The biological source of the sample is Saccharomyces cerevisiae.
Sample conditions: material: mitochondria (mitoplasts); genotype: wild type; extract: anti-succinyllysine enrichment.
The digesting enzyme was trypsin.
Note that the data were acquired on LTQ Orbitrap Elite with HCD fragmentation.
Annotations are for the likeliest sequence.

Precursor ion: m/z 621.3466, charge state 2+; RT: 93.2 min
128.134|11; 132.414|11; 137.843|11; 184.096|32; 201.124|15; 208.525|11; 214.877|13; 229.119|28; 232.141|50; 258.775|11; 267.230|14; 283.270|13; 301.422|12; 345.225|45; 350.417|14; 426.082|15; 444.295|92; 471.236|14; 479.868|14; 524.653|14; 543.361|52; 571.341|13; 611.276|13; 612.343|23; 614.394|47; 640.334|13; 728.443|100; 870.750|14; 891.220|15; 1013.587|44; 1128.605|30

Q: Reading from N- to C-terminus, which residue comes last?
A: Arginine, i.e. R.

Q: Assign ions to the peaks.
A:
- 728.443: y7
- 444.295: y4
- 543.361: y5
- 232.141: y2
- 614.394: y6
- 345.225: y3
- 1013.587: y9
- 1128.605: y10
- 229.119: b2
- 612.343: p-H2O^2+
- 201.124: a2
- 611.276: b5-NH3

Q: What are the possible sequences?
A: LDGK[Succinyl]NAVVLGR
ID confidence: 99%
Other candidates: none close